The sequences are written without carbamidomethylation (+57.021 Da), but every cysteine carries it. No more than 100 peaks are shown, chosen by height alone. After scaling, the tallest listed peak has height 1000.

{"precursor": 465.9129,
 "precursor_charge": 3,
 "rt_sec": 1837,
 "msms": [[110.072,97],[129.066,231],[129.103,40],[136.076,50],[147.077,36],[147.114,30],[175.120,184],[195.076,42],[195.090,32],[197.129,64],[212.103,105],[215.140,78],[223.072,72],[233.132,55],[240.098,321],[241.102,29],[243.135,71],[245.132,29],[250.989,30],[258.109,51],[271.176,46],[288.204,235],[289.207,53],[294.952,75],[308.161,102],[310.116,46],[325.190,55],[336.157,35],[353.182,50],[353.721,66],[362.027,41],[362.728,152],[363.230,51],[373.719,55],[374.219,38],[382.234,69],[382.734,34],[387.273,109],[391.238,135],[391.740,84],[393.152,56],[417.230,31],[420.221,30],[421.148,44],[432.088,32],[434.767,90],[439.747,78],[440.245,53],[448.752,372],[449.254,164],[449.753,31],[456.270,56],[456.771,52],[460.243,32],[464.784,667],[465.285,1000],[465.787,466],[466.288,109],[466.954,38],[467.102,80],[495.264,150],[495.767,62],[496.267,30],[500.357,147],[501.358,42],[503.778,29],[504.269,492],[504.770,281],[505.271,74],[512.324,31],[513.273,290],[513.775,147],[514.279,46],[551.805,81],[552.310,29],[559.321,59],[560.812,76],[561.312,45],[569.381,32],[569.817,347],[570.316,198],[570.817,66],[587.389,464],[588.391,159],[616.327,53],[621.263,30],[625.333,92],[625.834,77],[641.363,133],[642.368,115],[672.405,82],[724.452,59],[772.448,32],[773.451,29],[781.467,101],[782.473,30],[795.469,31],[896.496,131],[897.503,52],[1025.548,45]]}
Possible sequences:
#1 Q(deam)QLEDGHSLVIR | favoured, 65%
#2 QQ(deam)LEDGHSLVIR | outside chance, 30%
Source protein: Sister chromatid cohesion protein DCC1 (DSCC1, Q9BVC3)
Protein's organism: Homo sapiens
Assignments (best match):
110.072,imm. H
175.120,y1
195.090,int(GH)
215.140,int(LE-CO)
240.098,b2-H2O
241.102,b2-H2O+i
243.135,int(LE)
258.109,b2
271.176,y2-NH3
288.204,y2
289.207,y2+i
310.116,int(DGH)
353.182,b3-H2O
353.721,y6-H2O²⁺
362.728,y6²⁺
363.230,y6²⁺+i
382.234,y7-H2O²⁺
382.734,y7-H2O²⁺+i
387.273,y3
391.238,y7²⁺
391.740,y7²⁺+i
439.747,y8-H2O²⁺
440.245,y8-H2O²⁺+i
448.752,y8²⁺
449.254,y8²⁺+i
449.753,y8²⁺+2i
460.243,prec-NH3³⁺
500.357,y4
501.358,y4+i
504.269,y9-H2O²⁺
504.770,y9-H2O²⁺+i
505.271,y9-H2O²⁺+2i
513.273,y9²⁺
513.775,y9²⁺+i
514.279,y9²⁺+2i
560.812,y10-H2O²⁺
561.312,y10-H2O²⁺+i
569.381,y5-H2O
569.817,y10²⁺
570.316,y10²⁺+i
570.817,y10²⁺+2i
587.389,y5
588.391,y5+i
625.333,y11-NH3²⁺
625.834,y11-NH3²⁺+i
724.452,y6
781.467,y7
782.473,y7+i
896.496,y8
897.503,y8+i
1025.548,y9

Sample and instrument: Sample species: Homo sapiens. Fragmentation used: HCD.